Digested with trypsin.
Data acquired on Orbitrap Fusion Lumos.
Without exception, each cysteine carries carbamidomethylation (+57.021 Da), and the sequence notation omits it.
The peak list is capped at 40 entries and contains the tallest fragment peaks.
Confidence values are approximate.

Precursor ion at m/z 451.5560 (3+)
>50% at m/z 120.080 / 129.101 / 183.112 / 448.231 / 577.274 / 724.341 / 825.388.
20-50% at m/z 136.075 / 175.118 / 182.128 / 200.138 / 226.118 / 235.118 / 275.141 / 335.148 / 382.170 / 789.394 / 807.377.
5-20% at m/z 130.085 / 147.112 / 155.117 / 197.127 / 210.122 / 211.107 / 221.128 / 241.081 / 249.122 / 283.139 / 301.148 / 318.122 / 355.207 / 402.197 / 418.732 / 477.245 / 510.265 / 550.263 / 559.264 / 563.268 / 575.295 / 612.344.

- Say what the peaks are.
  {"175.12": "y1 +R", "335.15": "y2 +C", "448.23": "y3 +I", "577.27": "y4 +E", "724.34": "y5 +F", "825.39": "y6 +T", "477.25": "y7^2+ +K", "563.27": "y9^2+ +GD", "318.12": "y2-NH3", "559.26": "y4-H2O", "807.38": "y6-H2O", "210.12": "b2-H2O", "211.11": "b2-NH3", "382.17": "b4-H2O", "510.27": "b5-H2O", "200.14": "a2", "221.13": "TF-CO internal", "249.12": "TF internal", "301.15": "GDK internal", "402.20": "GDKT internal", "120.08": "Imm-F"}

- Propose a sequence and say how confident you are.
  QVGDKTFEICR [99%]